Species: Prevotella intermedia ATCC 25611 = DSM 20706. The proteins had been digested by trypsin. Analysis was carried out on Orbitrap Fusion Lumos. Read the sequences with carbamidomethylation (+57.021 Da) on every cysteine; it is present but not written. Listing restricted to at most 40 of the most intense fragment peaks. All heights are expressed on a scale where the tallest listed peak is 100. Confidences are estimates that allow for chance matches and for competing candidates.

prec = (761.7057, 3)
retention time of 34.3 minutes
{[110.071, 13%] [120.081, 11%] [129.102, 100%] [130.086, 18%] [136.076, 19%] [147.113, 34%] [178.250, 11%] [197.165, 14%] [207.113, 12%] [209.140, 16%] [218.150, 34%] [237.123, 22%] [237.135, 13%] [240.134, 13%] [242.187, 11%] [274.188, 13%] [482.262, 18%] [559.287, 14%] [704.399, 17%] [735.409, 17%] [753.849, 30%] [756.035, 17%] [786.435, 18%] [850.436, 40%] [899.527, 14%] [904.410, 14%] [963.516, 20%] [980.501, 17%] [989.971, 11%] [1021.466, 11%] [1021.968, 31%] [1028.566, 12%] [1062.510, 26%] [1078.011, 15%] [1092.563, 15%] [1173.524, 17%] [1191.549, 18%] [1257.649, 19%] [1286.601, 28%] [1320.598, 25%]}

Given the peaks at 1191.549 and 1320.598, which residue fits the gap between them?
Taking the difference yields 129.049, in agreement with glutamate (E), residue mass 129.043.

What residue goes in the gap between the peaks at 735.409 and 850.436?
The observed gap, 115.027, agrees with the residue mass of aspartate (D), 115.027.

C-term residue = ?
Lysine (K).

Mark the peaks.
immonium F = 120.081, y1-H2O = 129.102, y1-NH3 = 130.086, y1 = 147.113, y2 = 218.150, b2 = 242.187, y8++ = 482.262, b6 = 704.399, y6 = 735.409, parent-NH3+++ = 756.035, y7-CH4SO = 786.435, y7 = 850.436, y15++ = 904.410, y8 = 963.516, y17++ = 1021.466, y9-CH4SO = 1028.566, b9 = 1062.510, y18++ = 1078.011, y9 = 1092.563, b10 = 1191.549, b11 = 1320.598

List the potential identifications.
1) KLSFLDNEDEELDEKM(ox)IAK (confidence 0.99)

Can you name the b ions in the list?
b2, b6, b9, b10 and b11.

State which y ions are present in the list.
y1, y2, y6, y7, y8, y9, y15, y17 and y18.

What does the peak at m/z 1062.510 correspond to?
The peak at m/z 1062.510 is assigned to b9, which represents the first 9 residues (KLSFLDNED), charge 1+.